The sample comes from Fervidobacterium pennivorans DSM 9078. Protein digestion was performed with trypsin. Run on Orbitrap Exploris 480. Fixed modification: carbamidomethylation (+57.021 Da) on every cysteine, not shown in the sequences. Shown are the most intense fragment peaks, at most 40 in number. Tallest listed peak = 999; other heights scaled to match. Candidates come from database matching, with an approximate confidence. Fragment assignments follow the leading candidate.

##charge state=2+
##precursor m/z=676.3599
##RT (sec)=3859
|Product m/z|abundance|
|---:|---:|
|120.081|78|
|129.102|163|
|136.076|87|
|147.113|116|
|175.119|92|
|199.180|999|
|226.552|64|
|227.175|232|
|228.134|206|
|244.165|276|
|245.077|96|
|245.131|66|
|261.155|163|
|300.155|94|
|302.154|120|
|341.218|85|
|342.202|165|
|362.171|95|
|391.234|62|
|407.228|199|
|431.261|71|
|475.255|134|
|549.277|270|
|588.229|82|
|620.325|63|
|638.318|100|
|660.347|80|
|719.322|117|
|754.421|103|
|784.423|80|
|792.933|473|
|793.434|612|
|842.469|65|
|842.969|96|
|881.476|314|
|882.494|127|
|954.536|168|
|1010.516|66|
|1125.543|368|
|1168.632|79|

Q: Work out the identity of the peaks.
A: y1 +K (147.113); y2 +P (244.165); y3 +Y (407.228); y6 +TYL (784.423); y7 +P (881.476); y8 +E (1010.516); y9 +D (1125.543); b2 +LI (227.175); b3 +D (342.202); y1-H2O (129.102); a2 (199.180); int DE (245.077); int PTY (362.171); int PTYL (475.255); int PTYLY (638.318); imm Y (136.076)

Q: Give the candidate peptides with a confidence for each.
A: LIDEPTYLYPK
Chance of being right: 0.99